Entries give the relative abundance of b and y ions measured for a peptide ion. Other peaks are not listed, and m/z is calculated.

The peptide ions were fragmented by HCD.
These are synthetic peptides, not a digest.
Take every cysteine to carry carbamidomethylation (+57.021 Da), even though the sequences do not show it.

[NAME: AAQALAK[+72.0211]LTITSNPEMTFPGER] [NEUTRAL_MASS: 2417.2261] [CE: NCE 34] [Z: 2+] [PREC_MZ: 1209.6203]
143.081, 6 = b2
175.119, 42 = y1
271.140, 51 = b3
342.177, 50 = b4
361.183, 7 = y3
455.261, 28 = b5
458.236, 68 = y4
526.298, 31 = b6
605.304, 34 = y5
706.352, 18 = y6
726.414, 49 = b7
837.392, 25 = y7
839.499, 8 = b8
940.546, 6 = b9
1063.488, 78 = y9
1177.531, 25 = y10
1264.563, 51 = y11
1365.610, 100 = y12
1478.694, 43 = y13
1579.742, 87 = y14
1692.826, 46 = y15
1892.942, 14 = y16
1963.979, 15 = y17

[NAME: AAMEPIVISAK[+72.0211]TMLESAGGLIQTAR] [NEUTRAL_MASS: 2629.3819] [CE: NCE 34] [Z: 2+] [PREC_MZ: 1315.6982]
143.081, 4 = b2
175.119, 24 = y1
246.156, 10 = y2
274.122, 23 = b3
347.204, 15 = y3
403.165, 38 = b4
475.262, 34 = y4
500.217, 17 = b5
588.346, 23 = y5
613.301, 26 = b6
701.430, 5 = y6
712.370, 33 = b7
758.452, 20 = y7
815.473, 53 = y8
825.454, 14 = b8
886.510, 27 = y9
912.486, 5 = b9
973.543, 78 = y10
1102.585, 70 = y11
1215.669, 53 = y12
1346.710, 50 = y13
1447.757, 86 = y14
1647.873, 57 = y15
1718.911, 40 = y16
1805.943, 100 = y17
1919.027, 48 = y18

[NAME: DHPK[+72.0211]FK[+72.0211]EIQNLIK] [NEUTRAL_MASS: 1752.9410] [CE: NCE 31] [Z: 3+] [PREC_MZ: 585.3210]
127.050, 6 = b2++
147.113, 80 = y1
187.144, 55 = y3++
244.166, 27 = y4++
253.093, 51 = b2
260.197, 31 = y2
308.195, 3 = y5++
350.146, 12 = b3
364.737, 11 = y6++
373.281, 10 = y3
429.258, 34 = y7++
449.227, 8 = b6++
487.324, 19 = y4
513.748, 15 = b7++
529.316, 21 = y8++
550.262, 68 = b4
570.290, 10 = b8++
615.382, 72 = y5
697.330, 57 = b5
728.466, 34 = y6
751.435, 25 = y11++
804.425, 1 = b12++
857.509, 100 = y7
897.446, 28 = b6
1026.489, 38 = b7
1057.625, 5 = y8
1139.573, 1 = b8
1204.694, 2 = y9
1267.632, 2 = b9

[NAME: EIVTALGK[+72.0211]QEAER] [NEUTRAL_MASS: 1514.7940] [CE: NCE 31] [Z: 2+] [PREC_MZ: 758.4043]
175.119, 100 = y1
243.134, 22 = b2
304.162, 2 = y2
342.202, 8 = b3
375.199, 10 = y3
416.712, 1 = y6++
443.250, 3 = b4
501.764, 4 = y8++
504.241, 3 = y4
514.287, 4 = b5
537.283, 1 = y9++
627.371, 1 = b6
632.300, 7 = y5
637.341, 1 = y11++
671.348, 8 = b12++
832.416, 5 = y6
889.437, 44 = y7
1002.521, 17 = y8
1073.559, 18 = y9
1174.606, 18 = y10
1273.675, 5 = y11

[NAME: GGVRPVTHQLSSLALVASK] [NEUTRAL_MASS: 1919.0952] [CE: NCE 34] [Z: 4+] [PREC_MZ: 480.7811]
147.113, 35 = y1
202.629, 2 = y4++
234.140, 48 = b5++
234.145, 48 = y2
259.171, 4 = y5++
305.182, 61 = y3
370.220, 5 = b4
402.727, 15 = b8++
404.250, 63 = y4
466.757, 100 = b9++
517.334, 40 = y5
523.299, 53 = b10++
566.341, 4 = b6
566.815, 28 = b11++
588.372, 24 = y6
610.331, 32 = b12++
666.873, 12 = b13++
667.389, 14 = b7
702.391, 19 = b14++
804.448, 31 = b8
932.506, 7 = b9

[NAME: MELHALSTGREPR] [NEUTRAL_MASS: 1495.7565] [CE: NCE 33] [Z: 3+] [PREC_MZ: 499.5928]
175.119, 24 = y1
261.090, 47 = b2
272.172, 100 = y2
307.672, 1 = y5++
358.196, 1 = y6++
374.174, 4 = b3
401.214, 5 = y3
401.712, 8 = y7++
458.254, 26 = y8++
493.773, 100 = y9++
511.233, 5 = b4
548.782, 3 = b10++
562.302, 89 = y10++
582.270, 4 = b5
613.303, 6 = b11++
618.844, 63 = y11++
683.365, 44 = y12++
695.354, 2 = b6
715.385, 16 = y6
782.387, 3 = b7
802.417, 3 = y7
915.501, 4 = y8
986.538, 4 = y9
1096.557, 1 = b10

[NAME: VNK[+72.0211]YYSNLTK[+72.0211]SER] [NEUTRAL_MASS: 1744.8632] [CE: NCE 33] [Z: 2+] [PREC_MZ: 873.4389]
175.119, 21 = y1
214.119, 5 = b2
391.194, 15 = y3
414.235, 58 = b3
577.298, 5 = b4
591.310, 13 = y4
692.357, 27 = y5
805.441, 9 = y6
919.484, 23 = y7
1006.516, 59 = y8
1169.580, 100 = y9
1332.643, 70 = y10
1532.759, 12 = y11

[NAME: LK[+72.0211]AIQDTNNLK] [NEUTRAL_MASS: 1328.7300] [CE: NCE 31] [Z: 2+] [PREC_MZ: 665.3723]
147.113, 9 = y1
260.197, 9 = y2
295.169, 1 = y5++
314.207, 84 = b2
371.211, 3 = b6++
374.240, 8 = y3
385.245, 75 = b3
416.712, 1 = y7++
473.254, 3 = y8++
488.283, 9 = y4
498.329, 6 = b4
508.772, 1 = y9++
589.330, 15 = y5
608.830, 8 = y10++
626.387, 1 = b5
704.357, 18 = y6
832.416, 40 = y7
945.500, 39 = y8
1016.537, 100 = y9
1070.548, 1 = b9
1216.653, 5 = y10

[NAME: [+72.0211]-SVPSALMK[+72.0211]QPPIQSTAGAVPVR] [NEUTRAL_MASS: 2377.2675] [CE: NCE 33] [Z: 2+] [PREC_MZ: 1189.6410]
175.119, 8 = y1
371.240, 23 = y3
470.309, 5 = y4
598.367, 3 = y6
646.870, 11 = y13++
669.404, 2 = y7
855.443, 2 = b15++
857.484, 4 = y9
985.543, 4 = y10
1195.679, 7 = y12
1292.732, 100 = y13
1420.791, 12 = y14
1620.907, 6 = y15

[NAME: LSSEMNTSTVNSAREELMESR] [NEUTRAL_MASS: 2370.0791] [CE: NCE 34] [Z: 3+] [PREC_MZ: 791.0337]
175.119, 56 = y1
201.123, 37 = b2
262.151, 65 = y2
522.234, 14 = y4
635.318, 11 = y5
661.312, 21 = y11++
710.846, 14 = y12++
761.370, 30 = y13++
804.886, 57 = y14++
855.410, 82 = y15++
912.431, 100 = y16++
977.951, 92 = y17++
1042.473, 28 = y18++
1049.504, 9 = y8
1085.989, 55 = y19++
1129.505, 56 = y20++